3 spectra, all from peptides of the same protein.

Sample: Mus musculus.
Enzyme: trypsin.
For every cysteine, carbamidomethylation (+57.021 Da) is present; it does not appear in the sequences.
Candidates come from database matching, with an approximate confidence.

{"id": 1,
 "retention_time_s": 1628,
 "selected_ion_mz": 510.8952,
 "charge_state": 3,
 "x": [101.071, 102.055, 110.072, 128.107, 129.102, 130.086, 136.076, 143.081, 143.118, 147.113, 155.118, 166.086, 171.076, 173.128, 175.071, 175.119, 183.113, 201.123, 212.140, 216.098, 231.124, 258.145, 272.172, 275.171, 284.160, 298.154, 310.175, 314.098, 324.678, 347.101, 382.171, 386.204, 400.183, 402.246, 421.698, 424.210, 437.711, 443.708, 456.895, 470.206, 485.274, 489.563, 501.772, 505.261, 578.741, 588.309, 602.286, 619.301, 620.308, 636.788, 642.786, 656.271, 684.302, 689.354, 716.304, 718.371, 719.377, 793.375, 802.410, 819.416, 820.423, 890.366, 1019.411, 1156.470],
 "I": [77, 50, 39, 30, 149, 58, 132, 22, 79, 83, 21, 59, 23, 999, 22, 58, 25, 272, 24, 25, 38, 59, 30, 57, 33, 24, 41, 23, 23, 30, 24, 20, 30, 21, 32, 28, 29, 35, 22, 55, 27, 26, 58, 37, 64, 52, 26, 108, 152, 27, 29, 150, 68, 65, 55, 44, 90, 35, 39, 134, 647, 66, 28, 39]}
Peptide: VM[Oxidation]KHEAYGECYK
Estimated confidence: 99%
Assigned peaks:
  656.27 y(5)
  129.10 y(1)-H2O
  136.08 imm(Y)
  147.11 y(1)
  684.30 y(11)-CH4SO++
  890.37 y(7)
  578.74 y(9)++
  130.09 y(1)-NH3
  716.30 y(11)++
  470.21 y(3)
  102.06 imm(E)
  310.18 y(2)
  110.07 imm(H)
  1156.47 y(9)
  642.79 y(10)++
  1019.41 y(8)
  489.56 p-CH4SO+++
  183.11 b(2)-CH4SO
Apparently also in the isolation window: TVTVNTEQK (2+, m/z 510.27): b(2) 201.12, y(2) 275.17, y(4) 505.26, y(5) 619.30, y(6) 718.37, y(7) 819.42

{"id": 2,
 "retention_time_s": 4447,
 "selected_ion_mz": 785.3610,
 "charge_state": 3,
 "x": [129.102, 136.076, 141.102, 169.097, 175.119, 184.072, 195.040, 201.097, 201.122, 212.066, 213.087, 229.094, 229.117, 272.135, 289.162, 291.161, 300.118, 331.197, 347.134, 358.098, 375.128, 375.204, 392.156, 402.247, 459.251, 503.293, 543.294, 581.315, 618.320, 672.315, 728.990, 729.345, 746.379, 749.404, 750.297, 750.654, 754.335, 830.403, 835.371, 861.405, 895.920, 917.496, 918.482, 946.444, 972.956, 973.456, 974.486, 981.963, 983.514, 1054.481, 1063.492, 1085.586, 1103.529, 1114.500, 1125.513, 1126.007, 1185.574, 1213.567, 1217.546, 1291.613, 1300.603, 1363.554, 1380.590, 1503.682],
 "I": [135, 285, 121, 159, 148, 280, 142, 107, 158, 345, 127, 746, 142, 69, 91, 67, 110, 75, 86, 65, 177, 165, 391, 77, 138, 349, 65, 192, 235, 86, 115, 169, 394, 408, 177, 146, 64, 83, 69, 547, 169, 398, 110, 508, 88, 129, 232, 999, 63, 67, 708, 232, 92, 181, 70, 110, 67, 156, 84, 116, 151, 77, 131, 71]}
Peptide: NNYATMRPDSTEIDQDTINR
Estimated confidence: 99%
Assigned peaks:
  981.96 y(17)++
  229.09 b(2)
  1063.49 y(18)++
  861.41 y(7)
  946.44 y(16)++
  746.38 y(6)
  392.16 b(3)
  503.29 y(4)
  212.07 b(2)-NH3
  136.08 imm(Y)
  618.32 y(5)
  974.49 y(8)
  375.13 b(3)-NH3
  895.92 y(15)++
  175.12 y(1)
  1380.59 b(12)
  973.46 y(17)-NH3++
  213.09 int PD
  1291.61 y(11)
  300.12 int PDS
  201.10 a(2)
  1103.53 y(9)
  289.16 y(2)
  972.96 y(17)-H2O++
  830.40 y(14)++
  402.25 y(3)
  1363.55 b(12)-NH3
  1503.68 y(13)
  272.14 y(2)-NH3
  1054.48 y(18)-H2O++
Apparently also in the isolation window: VEEDEVRDAAVSPDLGAGGDAPAPAPAPAHTR (4+, m/z 785.38): b(2) 229.12, y(5) 581.32, y(7) 749.40, y(9) 917.50, y(11) 1085.59, b(10) 1114.50, b(11) 1213.57, b(12) 1300.60

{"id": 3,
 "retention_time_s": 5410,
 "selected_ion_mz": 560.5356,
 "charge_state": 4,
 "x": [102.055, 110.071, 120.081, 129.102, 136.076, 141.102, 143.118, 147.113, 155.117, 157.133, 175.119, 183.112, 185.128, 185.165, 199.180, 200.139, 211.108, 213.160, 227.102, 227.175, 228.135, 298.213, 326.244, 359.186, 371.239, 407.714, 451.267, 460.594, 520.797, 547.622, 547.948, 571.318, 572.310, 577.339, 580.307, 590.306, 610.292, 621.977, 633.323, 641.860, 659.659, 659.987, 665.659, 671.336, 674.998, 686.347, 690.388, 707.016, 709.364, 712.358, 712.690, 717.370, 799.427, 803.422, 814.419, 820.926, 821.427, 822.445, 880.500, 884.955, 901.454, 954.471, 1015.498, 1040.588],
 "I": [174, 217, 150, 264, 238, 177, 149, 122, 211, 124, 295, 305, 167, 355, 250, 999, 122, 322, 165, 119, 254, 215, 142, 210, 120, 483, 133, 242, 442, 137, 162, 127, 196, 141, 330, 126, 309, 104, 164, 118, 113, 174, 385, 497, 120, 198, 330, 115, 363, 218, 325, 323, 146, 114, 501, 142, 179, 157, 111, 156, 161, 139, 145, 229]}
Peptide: NLNEQGLRDIANSPHELYR
Estimated confidence: 99%
Assigned peaks:
  200.14 a(2)
  814.42 y(6)
  671.34 y(17)+++
  407.71 y(6)++
  580.31 y(4)
  717.37 y(5)
  175.12 y(1)
  228.14 b(2)
  136.08 imm(Y)
  110.07 imm(H)
  359.19 y(5)++
  821.43 y(14)++ isotope
  102.06 imm(E)
  633.32 y(16)+++
  901.45 y(7)
  884.96 y(15)++
  1015.50 y(8)
  820.93 y(14)++
  547.62 y(14)+++
  451.27 y(3)
  590.31 y(15)+++
  211.11 b(2)-NH3

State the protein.
Collagen alpha-2(VI) chain (Col6a2, Q02788).

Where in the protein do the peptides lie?
NLNEQGLRDIANSPHELYR (210-228), NNYATMRPDSTEIDQDTINR (229-248), VMKHEAYGECYK (252-263).

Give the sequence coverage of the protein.
Covered residues: 51/1034 (5%).